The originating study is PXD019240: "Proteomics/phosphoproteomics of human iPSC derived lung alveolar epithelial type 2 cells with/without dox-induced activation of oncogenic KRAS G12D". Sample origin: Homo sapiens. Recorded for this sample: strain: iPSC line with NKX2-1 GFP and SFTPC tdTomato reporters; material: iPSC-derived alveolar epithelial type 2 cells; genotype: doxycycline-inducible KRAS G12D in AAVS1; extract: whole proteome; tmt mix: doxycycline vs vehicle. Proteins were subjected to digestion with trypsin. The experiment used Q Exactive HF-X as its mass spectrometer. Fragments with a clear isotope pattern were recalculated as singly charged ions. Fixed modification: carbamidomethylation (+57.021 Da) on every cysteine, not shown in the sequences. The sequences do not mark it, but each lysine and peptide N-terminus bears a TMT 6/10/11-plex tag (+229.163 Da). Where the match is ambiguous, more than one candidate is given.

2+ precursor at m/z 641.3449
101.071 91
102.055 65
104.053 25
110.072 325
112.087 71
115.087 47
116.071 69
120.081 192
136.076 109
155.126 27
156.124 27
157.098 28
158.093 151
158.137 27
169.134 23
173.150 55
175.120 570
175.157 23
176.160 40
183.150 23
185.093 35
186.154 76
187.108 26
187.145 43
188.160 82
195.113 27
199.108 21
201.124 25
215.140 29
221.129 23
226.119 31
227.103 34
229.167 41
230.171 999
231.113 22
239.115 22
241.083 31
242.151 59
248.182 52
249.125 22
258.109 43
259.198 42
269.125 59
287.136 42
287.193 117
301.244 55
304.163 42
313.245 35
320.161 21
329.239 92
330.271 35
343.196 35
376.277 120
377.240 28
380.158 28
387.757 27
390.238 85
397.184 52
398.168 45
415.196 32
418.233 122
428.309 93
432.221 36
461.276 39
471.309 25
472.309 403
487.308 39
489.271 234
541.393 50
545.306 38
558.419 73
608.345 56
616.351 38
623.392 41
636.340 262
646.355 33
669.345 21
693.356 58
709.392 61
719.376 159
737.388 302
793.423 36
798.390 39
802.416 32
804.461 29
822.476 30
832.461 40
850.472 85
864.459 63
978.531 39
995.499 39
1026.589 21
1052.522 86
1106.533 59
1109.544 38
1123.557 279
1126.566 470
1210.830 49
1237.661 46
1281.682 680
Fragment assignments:
175.120,y1 +R
304.163,y2 +E
432.221,y3 +Q
545.306,y4 +L
646.355,y5 +T
793.423,y6 +F
864.459,y7 +A
995.499,y8 +M
287.193,b1 +G
418.233,b2 +M
489.271,b3 +A
636.340,b4 +F
737.388,b5 +T
850.472,b6 +L
978.531,b7 +Q
158.093,y1-NH3
287.136,y2-NH3
415.196,y3-NH3
719.376,b5-H2O
832.461,b6-H2O
259.198,a1
390.238,a2
461.276,a3
608.345,a4
709.392,a5
822.476,a6
1281.682,parent
320.161,AFT internal
343.196,TLQ internal
101.071,imm(Q)
102.055,imm(E)
104.053,imm(M)
112.087,imm(R-NH3)
120.081,imm(F)
230.171,cleaved tag
Match: GMAFTLQER 99%
Calculated mass: 1280.6750 Da
Share of listed intensity explained: 54%
Taxon: Homo sapiens
Neutral mass: 1280.675 Da